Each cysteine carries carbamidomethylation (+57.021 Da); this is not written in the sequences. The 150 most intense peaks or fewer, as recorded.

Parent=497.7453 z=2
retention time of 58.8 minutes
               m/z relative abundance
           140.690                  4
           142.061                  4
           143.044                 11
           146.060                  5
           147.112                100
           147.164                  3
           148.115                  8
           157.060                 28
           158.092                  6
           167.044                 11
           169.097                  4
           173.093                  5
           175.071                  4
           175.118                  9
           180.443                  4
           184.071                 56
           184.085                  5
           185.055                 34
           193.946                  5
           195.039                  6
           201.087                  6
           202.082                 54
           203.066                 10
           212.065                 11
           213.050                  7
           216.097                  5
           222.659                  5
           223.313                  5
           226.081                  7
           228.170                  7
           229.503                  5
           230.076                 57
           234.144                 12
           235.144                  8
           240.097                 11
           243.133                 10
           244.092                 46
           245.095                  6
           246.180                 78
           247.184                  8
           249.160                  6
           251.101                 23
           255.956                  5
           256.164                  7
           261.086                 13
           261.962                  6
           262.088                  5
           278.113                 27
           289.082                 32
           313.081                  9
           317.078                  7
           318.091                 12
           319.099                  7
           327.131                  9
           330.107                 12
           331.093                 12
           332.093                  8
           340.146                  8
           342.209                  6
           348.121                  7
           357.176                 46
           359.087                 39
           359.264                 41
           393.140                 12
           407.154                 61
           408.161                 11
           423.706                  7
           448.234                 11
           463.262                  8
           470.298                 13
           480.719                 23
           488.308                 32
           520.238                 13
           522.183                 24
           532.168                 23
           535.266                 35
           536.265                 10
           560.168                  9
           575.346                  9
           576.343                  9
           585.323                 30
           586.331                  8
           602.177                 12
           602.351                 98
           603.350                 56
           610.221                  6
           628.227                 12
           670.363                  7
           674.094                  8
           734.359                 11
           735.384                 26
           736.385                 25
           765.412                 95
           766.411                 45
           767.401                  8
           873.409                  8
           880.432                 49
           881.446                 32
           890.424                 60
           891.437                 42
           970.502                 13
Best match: NDYNEIVK (prob. 0.99)
Modified residues: none | Chemical formula: C43H67N11O16 | Theoretical neutral mass: 993.4767 Da | Precursor mass error: -0.7 ppm | Matched intensity: 49% | Backbone bonds with an ion: 7 of 7 | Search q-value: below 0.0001 | Protein: D-alanine--D-alanine ligase (ddl, Q6MQ94) | Residues: 167-174 | Order not shown by the fragments: none
Peak identities:
147.112 y1
148.115 y1 iso1
202.082 a2
212.065 b2-H2O
213.050 b2-NH3
228.170 y2-H2O
230.076 b2
246.180 y2
247.184 y2 iso1
357.176 int NEI
359.264 y3
393.140 b3
407.154 int YNE
408.161 int YNE iso1
470.298 y4-H2O
488.308 y4
520.238 int YNEI
522.183 int DYNE
585.323 y5-NH3
586.331 y5-NH3 iso1
602.351 y5
603.350 y5 iso1
765.412 y6
766.411 y6 iso1
880.432 y7

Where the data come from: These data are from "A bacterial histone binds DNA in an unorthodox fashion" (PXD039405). The sample: organism: Bdellovibrio bacteriovorus; material: cells; extract: whole cell extract; method: Q Exactive, HCD, 120 min gradient. Proteolysis: trypsin. Dissociation method: HCD.